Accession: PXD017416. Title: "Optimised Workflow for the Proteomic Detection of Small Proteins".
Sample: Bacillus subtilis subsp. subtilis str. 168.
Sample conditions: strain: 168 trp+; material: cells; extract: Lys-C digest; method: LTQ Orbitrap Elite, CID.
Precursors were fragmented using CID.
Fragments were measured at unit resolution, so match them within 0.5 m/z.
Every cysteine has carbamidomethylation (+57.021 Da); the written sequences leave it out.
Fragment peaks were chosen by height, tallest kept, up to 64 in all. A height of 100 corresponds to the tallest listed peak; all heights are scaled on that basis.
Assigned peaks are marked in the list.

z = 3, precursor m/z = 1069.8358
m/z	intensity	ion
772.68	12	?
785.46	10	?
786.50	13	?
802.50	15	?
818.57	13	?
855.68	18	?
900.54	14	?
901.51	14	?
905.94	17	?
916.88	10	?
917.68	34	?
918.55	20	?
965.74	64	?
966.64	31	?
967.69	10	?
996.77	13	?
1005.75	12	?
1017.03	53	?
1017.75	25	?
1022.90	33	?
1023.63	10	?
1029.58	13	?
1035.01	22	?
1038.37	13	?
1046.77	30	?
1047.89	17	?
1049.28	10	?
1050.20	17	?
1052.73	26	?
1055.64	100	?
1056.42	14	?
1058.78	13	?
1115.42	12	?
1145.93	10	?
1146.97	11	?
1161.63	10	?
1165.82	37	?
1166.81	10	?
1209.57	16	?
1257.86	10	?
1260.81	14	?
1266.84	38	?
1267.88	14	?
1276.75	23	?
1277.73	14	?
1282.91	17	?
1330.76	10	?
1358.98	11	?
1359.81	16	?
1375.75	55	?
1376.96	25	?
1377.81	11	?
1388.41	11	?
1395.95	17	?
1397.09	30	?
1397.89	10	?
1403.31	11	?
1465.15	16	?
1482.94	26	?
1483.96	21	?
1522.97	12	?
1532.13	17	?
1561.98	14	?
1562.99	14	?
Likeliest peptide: not identified
Neutral mass: 3206.486 Da